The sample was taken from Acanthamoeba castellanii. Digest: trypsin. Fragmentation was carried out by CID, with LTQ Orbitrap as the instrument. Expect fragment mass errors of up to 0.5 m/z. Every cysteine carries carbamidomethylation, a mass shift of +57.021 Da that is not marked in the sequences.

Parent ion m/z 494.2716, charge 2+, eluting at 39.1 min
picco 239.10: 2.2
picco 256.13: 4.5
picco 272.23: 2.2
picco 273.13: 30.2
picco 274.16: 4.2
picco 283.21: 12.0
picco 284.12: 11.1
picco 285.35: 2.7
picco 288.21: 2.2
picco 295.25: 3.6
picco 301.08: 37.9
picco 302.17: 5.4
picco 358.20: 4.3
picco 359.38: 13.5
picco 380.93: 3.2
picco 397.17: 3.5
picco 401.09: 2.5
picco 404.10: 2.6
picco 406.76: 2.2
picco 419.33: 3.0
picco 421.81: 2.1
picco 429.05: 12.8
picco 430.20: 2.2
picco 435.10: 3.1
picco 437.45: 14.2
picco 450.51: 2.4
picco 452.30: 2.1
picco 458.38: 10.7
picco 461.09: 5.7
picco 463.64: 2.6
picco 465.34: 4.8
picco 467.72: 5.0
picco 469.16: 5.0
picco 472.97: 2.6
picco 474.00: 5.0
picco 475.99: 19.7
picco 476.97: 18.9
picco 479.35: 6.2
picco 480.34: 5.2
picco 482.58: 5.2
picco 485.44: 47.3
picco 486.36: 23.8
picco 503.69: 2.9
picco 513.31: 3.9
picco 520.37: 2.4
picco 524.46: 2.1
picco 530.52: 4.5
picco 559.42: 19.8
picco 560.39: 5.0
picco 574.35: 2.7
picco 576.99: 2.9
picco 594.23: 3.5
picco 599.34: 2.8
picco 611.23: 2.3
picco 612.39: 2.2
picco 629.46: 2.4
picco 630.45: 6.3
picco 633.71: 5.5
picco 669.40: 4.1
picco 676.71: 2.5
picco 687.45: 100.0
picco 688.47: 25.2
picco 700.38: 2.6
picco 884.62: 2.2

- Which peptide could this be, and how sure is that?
  - NWGATVALR [99%]

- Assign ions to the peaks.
  687.45 [y7], 485.44 [precursor-18^2], 301.08 [b2], 273.13 [a2], 688.47 [y7 M+1], 559.42 [y5], 437.45 [y8^2], 359.38 [y3], 283.21 [b2-18], 458.38 [y4], 630.45 [y6], 560.39 [y5 M+1], 358.20 [b3], 513.31 [b5-17], 700.38 [b7], 629.46 [b6], 288.21 [y2]

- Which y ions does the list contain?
  y2, y3, y4, y5, y6, y7 and y8.

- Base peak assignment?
  The peak at m/z 687.45 is assigned to y7, which represents the last 7 residues (GATVALR), charge 1+.

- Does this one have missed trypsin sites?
  The peptide contains none.